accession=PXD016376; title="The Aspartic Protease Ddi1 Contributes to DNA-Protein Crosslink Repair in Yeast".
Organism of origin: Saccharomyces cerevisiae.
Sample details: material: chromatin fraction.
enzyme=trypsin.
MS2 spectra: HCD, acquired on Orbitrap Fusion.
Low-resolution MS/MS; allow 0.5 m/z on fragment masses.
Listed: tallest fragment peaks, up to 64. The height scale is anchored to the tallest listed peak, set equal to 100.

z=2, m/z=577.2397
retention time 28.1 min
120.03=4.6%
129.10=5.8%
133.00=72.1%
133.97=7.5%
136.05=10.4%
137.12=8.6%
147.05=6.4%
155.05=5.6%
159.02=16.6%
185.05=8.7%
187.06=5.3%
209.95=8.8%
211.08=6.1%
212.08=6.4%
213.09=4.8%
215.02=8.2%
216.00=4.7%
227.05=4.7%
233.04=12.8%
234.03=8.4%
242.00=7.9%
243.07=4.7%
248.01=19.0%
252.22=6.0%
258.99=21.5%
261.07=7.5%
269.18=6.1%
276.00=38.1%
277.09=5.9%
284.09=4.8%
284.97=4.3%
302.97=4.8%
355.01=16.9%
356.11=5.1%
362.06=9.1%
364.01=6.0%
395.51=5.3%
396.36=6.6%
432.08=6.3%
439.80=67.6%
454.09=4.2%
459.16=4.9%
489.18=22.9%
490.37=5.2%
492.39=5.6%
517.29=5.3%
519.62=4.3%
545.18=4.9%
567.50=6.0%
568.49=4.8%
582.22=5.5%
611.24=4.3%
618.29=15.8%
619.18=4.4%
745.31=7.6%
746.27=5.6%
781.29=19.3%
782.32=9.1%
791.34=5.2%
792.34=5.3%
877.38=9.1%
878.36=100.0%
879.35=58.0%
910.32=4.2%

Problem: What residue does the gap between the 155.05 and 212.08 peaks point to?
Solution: A residue mass of 57.02, that of glycine (G), matches the observed gap of 57.03.

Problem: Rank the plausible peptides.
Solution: DC(+57.02)PYEGYGGK(+8.01) - 0.99

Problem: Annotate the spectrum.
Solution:
ion	m/z
y1	155.05
y2	212.08
y3	269.18
y4	432.08
y5	489.18
y6	618.29
y7	781.29
y8	878.36
y8++	439.80
b2	276.00
b2-NH3	258.99
b3-H2O	355.01
a2	248.01
imm. Y	136.05
b3-H2O 13C	356.11
y5 13C	490.37
y6 13C	619.18
y7 13C	782.32
y8 13C	879.35